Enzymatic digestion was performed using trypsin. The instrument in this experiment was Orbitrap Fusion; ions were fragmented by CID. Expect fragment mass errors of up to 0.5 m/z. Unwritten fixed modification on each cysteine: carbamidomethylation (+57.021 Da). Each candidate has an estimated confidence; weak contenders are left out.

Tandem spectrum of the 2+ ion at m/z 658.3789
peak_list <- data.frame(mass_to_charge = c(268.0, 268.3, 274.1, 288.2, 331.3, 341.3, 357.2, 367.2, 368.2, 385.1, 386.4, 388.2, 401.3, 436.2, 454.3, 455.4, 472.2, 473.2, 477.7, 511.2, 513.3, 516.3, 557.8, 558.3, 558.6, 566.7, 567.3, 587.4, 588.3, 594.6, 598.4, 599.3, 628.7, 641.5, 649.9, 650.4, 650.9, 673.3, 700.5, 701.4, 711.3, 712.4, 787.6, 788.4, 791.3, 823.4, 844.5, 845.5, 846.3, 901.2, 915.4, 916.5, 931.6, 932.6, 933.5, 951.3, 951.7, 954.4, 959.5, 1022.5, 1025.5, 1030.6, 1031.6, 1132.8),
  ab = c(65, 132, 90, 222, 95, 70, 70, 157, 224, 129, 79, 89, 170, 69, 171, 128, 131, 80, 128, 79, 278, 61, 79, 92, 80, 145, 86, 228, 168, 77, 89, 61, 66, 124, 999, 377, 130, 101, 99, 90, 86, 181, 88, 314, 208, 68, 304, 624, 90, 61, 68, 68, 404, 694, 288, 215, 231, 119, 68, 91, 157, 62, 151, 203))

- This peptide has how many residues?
  13 residues in total.

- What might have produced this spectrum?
  IATVSGSLDALLR 0.99

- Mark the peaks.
  b3-H2O at 268.3, y2 at 288.2, a4 at 357.2, b4-H2O at 367.2, y3 at 401.3, b5-H2O at 454.3, b5 or y4 at 472.2, b6-H2O at 511.2, y5 at 587.4, b7-H2O at 598.4, parent-H2O(2+) at 649.9, parent-NH3(2+) at 650.4, y6 at 700.5, y7 at 787.6, y8 at 844.5, b10 at 915.4, y9 at 931.6, y10 at 1030.6